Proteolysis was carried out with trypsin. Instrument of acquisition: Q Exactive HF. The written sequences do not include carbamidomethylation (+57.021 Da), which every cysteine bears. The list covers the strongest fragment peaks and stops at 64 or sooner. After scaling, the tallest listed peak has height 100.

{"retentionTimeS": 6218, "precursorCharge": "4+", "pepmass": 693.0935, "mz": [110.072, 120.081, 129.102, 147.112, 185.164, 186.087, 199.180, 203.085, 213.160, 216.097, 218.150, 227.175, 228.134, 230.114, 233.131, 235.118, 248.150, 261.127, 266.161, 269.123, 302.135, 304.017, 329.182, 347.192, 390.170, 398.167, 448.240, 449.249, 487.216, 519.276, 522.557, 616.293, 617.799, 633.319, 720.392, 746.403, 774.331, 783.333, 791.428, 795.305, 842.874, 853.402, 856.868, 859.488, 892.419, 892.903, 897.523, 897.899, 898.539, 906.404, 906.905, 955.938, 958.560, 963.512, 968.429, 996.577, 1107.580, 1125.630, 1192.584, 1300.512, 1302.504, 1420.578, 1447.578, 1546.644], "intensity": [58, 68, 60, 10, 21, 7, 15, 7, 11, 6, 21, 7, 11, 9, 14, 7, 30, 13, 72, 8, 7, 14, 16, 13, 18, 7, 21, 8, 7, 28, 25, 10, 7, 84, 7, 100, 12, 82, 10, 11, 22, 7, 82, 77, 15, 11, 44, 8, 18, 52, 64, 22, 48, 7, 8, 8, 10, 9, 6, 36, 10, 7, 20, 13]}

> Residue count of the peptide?
Residues: 24.

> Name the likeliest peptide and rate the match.
HKPCFTPHIDCGDFVVIINATEAK (99%)

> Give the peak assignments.
110.07: Imm-H; 120.08: Imm-F; 129.10: y(1)-H2O; 147.11: y(1); 185.16: int. VI-CO; 186.09: int. NA; 199.18: int. II-CO; 213.16: int. VI; 218.15: y(2); 227.18: int. II; 228.13: int. IN; 235.12: int. PH; 248.15: b(2)-H2O; 266.16: b(2); 302.14: int. ATE; 329.18: y(3)-H2O; 347.19: y(3); 448.24: y(4); 449.25: int. TPHI; 519.28: y(5); 522.56: b(13)+++; 616.29: y(6)-NH3; 633.32: y(6); 746.40: y(7); 774.33: b(13)-H2O++; 783.33: b(13)++; 856.87: b(14)++; 859.49: y(8); 906.40: b(15)++; 906.91: b(15)++ 13C; 955.94: b(16)++; 958.56: y(9)